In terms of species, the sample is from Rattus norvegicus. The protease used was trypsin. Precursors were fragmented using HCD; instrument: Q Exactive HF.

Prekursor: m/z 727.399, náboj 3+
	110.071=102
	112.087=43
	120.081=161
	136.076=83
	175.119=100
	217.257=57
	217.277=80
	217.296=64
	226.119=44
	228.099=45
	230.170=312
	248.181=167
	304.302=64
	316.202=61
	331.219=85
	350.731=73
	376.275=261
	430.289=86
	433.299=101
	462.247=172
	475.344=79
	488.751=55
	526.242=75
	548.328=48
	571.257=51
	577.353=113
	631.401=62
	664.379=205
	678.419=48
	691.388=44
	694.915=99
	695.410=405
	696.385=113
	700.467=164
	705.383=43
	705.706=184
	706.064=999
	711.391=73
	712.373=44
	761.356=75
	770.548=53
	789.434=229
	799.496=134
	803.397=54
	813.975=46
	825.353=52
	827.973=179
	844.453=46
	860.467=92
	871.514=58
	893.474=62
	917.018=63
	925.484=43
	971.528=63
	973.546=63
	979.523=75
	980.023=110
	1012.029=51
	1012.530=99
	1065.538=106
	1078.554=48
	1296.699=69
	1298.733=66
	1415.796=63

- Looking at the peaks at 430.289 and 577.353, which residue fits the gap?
  The peaks are 147.064 apart, matching phenylalanine (F) with residue mass 147.068.

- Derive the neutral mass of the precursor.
  Computed: 2179.175 Da. Method: (m/z − 1.00728) × 3.

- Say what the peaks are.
  112.087: immonium R-NH3
120.081: immonium F
175.119: y1
230.170: tag ion
331.219: b1
430.289: b2
462.247: y4-CH4SO
526.242: y4
577.353: b3
664.379: y12-CH4SO^2
678.419: b10^2
696.385: y12^2
706.064: p-CH4SO^3
761.356: y7-CH4SO
789.434: b5
825.353: y7
827.973: b13^2
860.467: b6
925.484: y16^2
973.546: b7

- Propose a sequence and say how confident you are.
  [+229.1629]-TVFPDAIIIRPSDM[+15.9949]FGR [99%]

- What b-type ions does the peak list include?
  b1, b2, b3, b5, b6, b7, b10 and b13.

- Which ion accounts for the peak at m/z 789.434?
  m/z 789.434 is b5: the first 5 residues (TVFPD), charge 1+.

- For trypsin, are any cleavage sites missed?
  Count: 0.

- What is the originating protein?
  NADH dehydrogenase [ubiquinone] 1 alpha subcomplex subunit 9, mitochondrial (Ndufa9, Q5BK63), residues 193 to 209.